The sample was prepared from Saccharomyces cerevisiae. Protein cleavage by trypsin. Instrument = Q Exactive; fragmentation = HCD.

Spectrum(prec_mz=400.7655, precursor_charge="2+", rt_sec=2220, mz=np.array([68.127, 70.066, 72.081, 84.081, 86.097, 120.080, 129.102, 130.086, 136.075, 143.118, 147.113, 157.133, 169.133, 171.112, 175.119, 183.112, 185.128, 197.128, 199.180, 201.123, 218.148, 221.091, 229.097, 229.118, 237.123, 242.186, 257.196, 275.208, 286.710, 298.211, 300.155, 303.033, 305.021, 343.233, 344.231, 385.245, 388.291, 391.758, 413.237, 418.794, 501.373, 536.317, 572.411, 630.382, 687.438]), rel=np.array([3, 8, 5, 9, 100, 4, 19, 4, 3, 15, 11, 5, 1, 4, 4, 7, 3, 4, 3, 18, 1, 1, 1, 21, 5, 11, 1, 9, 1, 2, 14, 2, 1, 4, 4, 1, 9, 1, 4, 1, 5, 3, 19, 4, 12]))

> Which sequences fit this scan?
LDAILKK
Assignment confidence: 85%
Could also be: DLALLKK 15%

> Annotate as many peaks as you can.
imm(L/I) = 86.097, b2 = 229.118, y1-H2O = 129.102, y5 = 572.411, a2 = 201.123, b3 = 300.155, y6 = 687.438, int(LK) = 242.186, y1 = 147.113, y2 = 275.208, y3 = 388.291, imm(K-NH3) = 84.081, y4 = 501.373, int(AI-CO) = 157.133, y1-NH3 = 130.086, b4 = 413.237, int(AI) = 185.128, int(AIL) = 298.211, a4 = 385.245, y2-H2O = 257.196, precursor-H2O++ = 391.758, y5++ = 286.710

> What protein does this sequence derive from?
N-terminal acetyltransferase A complex subunit NAT1 (NAT1, P12945), residues 43 to 49; number of other genes with the same peptide: 2.

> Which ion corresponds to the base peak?
The peak at m/z 86.097 belongs to imm(L/I), i.e. the immonium ion of leucine or isoleucine.

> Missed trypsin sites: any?
1: after K6.

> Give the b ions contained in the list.
b2, b3 and b4.